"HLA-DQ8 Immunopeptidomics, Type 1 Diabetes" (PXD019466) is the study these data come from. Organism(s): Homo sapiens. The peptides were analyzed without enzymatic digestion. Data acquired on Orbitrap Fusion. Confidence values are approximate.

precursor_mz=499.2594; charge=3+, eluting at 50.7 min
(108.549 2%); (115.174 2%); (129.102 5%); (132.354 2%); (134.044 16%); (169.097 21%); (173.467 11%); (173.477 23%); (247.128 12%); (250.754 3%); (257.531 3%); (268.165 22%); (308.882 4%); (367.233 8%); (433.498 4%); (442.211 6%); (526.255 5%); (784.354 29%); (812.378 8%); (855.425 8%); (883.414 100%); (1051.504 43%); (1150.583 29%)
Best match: APKGDEEGVPAVVID
Posterior probability: 0.99
Could also be: none in contention
PTMs: none
Formula: C65H106N16O24
Calculated monoisotopic mass: 1494.7566 Da
Error: -0.1 ppm
Matched intensity: 66%
Cleavages seen: 5 of 14
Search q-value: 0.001
What each peak is:
y1: 134.044
y2: 247.128
b2: 169.097
b9: 883.414
b9++: 442.211
b11: 1051.504
b11++: 526.255
a9: 855.425
internal-VPA: 268.165
internal-VPAV: 367.233